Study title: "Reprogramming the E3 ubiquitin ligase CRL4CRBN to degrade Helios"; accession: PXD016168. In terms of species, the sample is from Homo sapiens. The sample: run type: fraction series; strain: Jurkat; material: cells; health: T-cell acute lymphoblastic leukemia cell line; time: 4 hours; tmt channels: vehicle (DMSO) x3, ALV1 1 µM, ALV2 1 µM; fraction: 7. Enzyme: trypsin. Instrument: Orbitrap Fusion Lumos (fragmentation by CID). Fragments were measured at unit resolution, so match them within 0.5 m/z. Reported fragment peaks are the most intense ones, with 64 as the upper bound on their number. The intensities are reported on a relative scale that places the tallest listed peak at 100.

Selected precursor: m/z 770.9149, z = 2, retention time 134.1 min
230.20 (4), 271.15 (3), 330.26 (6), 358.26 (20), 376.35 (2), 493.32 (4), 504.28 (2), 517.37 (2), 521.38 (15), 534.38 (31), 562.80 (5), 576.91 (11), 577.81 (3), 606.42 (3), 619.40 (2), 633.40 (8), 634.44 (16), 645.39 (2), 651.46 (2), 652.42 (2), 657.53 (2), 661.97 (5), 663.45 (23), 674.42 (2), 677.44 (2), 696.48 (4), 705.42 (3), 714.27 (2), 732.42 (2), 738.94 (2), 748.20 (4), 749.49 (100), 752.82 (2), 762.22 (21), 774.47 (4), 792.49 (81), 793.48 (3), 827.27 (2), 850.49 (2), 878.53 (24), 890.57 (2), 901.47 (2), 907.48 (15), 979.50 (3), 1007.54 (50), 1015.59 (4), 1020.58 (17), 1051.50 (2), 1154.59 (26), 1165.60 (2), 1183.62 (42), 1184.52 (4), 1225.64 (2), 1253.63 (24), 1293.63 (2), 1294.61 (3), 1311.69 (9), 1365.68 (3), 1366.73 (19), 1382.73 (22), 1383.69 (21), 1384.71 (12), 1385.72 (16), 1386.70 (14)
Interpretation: (+229.16)-QYLDEEFVLR - 99%
Molecular formula: C68[13C]4H110N15[15N]O21
Theoretical neutral mass: 1539.8136 Da
Mass error: +1.1 ppm
Backbone bonds with an ion: 9 of 9
Neutral mass: 1539.815 Da
Residues the ladder does not order: none
Peaks accounted for: [(271.15, "y2-NH3"), (330.26, "a1"), (358.26, "b1"), (493.32, "a2"), (504.28, "b2-NH3"), (517.37, "y4-NH3"), (521.38, "b2"), (534.38, "y4"), (606.42, "a3"), (634.44, "b3"), (645.39, "y5-H2O"), (663.45, "y5"), (732.42, "b4-NH3"), (749.49, "b4"), (762.22, "prec-H2O++"), (774.47, "y6-H2O"), (792.49, "y6"), (793.48, "y6 isotope"), (850.49, "a5"), (878.53, "b5"), (907.48, "y7"), (979.50, "a6"), (1007.54, "b6"), (1020.58, "y8"), (1154.59, "b7"), (1165.60, "y9-H2O"), (1183.62, "y9"), (1184.52, "y9 isotope"), (1253.63, "b8"), (1366.73, "b9")]